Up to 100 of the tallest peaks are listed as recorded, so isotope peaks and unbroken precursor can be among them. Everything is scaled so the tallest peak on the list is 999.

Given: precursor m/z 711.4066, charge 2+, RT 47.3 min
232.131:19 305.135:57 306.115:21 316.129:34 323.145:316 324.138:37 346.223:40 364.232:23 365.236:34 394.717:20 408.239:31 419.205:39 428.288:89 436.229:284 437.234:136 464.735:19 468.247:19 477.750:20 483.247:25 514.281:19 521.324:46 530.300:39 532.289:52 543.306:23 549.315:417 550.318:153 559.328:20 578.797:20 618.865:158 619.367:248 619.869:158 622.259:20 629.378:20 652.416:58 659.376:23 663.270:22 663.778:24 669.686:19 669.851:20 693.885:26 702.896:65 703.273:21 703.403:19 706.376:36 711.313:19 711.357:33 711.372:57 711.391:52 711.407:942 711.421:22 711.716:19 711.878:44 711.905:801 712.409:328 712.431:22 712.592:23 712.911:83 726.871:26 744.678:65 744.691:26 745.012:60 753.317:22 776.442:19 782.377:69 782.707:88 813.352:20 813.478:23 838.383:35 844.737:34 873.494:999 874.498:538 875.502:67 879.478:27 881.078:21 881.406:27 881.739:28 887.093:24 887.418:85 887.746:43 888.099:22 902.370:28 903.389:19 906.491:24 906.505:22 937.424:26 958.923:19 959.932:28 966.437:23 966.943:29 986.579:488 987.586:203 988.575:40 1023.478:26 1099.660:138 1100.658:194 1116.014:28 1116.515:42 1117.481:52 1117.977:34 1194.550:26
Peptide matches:
1) NAHIIPFVAGIGGR, probability 99%
Mods: none
Calculated monoisotopic mass: 1420.7939 Da
Precursor mass error: +3.3 ppm
Matched intensity: 56%
From protein: Ketoisovalerate oxidoreductase subunit VorA (NEF87_002421, A0ABY6HRK0)
Residues: 360-373
Precursor neutral mass: 1420.799 Da
What each peak is:
m/z 530.30: y6
m/z 629.38: y7
m/z 776.44: y8
m/z 873.49: y9
m/z 986.58: y10
m/z 1099.66: y11
m/z 618.87: y12(2+)
m/z 323.15: b3
m/z 436.23: b4
m/z 549.32: b5
m/z 305.14: b3-H2O
m/z 306.12: b3-NH3
m/z 419.21: b4-NH3
m/z 532.29: b5-NH3
m/z 521.32: a5
m/z 702.90: precursor-NH3(2+)
m/z 711.41: precursor(2+)
m/z 364.23: HII internal
m/z 437.23: b4 M+1
m/z 550.32: b5 M+1
m/z 703.40: precursor-NH3(2+) M+1
m/z 874.50: y9 M+1
m/z 875.50: y9 M+2
m/z 987.59: y10 M+1

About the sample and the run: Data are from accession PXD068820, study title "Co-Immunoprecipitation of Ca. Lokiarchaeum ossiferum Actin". The sample originates from Candidatus Lokiarchaeum ossiferum. Sample details: material: formaldehyde-crosslinked cell lysate; treatment: IgG beads (control); extract: immunoprecipitation, on-bead digest. Proteins were subjected to digestion with trypsin. The instrument used was timsTOF HT.